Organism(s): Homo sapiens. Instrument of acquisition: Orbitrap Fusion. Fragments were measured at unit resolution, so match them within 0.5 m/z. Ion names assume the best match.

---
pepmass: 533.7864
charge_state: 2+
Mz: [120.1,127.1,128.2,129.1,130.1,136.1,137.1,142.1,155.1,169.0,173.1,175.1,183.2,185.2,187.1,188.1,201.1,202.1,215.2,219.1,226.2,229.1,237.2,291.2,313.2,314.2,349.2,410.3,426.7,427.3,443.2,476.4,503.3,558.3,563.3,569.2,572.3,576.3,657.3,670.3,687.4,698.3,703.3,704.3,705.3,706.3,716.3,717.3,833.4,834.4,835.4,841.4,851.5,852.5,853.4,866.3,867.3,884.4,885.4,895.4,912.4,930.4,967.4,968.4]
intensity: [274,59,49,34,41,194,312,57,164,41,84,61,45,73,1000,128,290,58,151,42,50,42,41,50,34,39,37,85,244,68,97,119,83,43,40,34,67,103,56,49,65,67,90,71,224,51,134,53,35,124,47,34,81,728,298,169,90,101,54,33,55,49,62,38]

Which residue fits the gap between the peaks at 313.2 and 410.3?
The distance between the peaks is 97.1, which fits the residue mass of proline (P), 97.1.

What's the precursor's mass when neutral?
Computed: 1065.558 Da. Method: (m/z − 1.00728) × 2.

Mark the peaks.
155.1 y1, 226.2 y2, 313.2 y3, 410.3 y4, 576.3 y5, 705.3 y6, 852.5 y7, 426.7 y7^2+, 476.4 y8^2+, 215.2 b2, 657.3 b5, 841.4 b7, 912.4 b8, 137.1 y1-18, 558.3 y5-18, 687.4 y6-18, 834.4 y7-18, 895.4 b8-17, 187.1 a2, 884.4 a8, 120.1 immonium F, 706.3 y6 13C, 853.4 y7 13C

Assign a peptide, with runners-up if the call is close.
DVFER(+10)PSAK(+8)
P(correct): 99%

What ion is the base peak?
m/z 187.1 represents a2, namely the first 2 residues (DV), charge 1+, minus CO.

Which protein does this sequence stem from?
Microfibrillar-associated protein 1 (MFAP1, P55081), residues 426 to 434.

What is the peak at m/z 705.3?
The ion observed at m/z 705.3 is y6. It represents the last 6 residues (ERPSAK), charge 1+.

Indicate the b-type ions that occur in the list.
b2, b5, b7 and b8.